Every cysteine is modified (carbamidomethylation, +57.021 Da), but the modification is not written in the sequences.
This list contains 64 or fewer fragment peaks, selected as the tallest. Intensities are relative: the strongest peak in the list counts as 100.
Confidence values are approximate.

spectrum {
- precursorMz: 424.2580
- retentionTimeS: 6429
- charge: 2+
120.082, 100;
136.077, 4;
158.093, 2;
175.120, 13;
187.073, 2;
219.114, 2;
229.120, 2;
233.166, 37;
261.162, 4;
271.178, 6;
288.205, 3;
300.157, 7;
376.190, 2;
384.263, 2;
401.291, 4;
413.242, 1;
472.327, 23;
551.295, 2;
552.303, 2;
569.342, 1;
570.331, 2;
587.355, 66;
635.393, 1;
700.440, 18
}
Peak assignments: y1 at 175.120; y2 at 288.205; y3 at 401.291; y4 at 472.327; y5 at 587.355; y6 at 700.440; b2 at 261.162; b3 at 376.190; y1-NH3 at 158.093; y2-NH3 at 271.178; y3-NH3 at 384.263; y5-H2O at 569.342; y5-NH3 at 570.331; a2 at 233.166; internal DA at 187.073; internal LD at 229.120; internal LDA at 300.157; internal LDAL at 413.242; imm(F) at 120.082
Putative IDs:
1. FLDALLR | confident, 99%
Mods: none
Monoisotopic mass: 846.4963 Da
Error: +6.0 ppm
Intensity explained: 96%
Measured neutral mass: 846.501 Da
Peptide ends: one end was not made by the enzyme
Order taken from the database: none

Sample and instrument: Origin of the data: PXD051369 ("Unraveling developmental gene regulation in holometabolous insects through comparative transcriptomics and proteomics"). Sampled organism(s): Bombyx mori. The enzyme used for digestion was trypsin. Acquired on Orbitrap Exploris 480 with HCD.